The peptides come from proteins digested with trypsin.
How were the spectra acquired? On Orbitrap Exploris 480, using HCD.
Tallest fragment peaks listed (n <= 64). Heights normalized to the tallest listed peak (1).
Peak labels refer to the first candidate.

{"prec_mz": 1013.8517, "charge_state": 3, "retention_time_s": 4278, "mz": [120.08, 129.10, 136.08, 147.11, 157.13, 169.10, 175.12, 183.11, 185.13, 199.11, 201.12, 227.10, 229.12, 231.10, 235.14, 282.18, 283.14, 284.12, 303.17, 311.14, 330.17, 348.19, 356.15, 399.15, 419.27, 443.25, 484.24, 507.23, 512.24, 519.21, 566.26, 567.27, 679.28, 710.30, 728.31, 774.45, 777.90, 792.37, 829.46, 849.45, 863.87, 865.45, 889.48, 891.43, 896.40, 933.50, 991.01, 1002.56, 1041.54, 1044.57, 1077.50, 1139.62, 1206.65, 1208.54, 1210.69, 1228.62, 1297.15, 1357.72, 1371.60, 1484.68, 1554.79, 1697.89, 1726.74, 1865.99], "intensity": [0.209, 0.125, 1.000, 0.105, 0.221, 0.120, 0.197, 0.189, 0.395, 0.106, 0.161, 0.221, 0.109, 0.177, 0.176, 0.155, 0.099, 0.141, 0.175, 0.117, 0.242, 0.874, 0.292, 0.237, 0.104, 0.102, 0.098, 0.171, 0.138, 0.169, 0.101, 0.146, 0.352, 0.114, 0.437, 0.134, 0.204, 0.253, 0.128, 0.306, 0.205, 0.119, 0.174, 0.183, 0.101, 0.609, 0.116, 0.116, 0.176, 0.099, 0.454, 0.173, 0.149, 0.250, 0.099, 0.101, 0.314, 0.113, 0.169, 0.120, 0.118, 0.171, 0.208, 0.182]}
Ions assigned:
y1 +R	175.12
y7	774.45
y8 +D	889.48
y9 +L	1002.56
y10 +H	1139.62
y12 +FA	1357.72
y16	1697.89
y16^2	849.45
y18 +PA	1865.99
y18^2	933.50
y19^2 +D	991.01
y20^2 +T	1041.54
y25^2	1297.15
b2 +AI	185.13
b3 +Y	348.19
a2	157.13
internal-PA	169.10
internal-TV-H2O	183.11
internal-TV	201.12
internal-DL	229.12
internal-PAD	284.12
internal-DLT	330.17
internal-PADD	399.15
internal-PADDL	512.24
imm F	120.08
imm Y	136.08
Possible identities: {"AIYVPADDLTDPAPATAFAHLDATTVLNR": "high"}
Modified residues: none
Backbone bonds with an ion: 13 of 28
Termini: one end was not made by the enzyme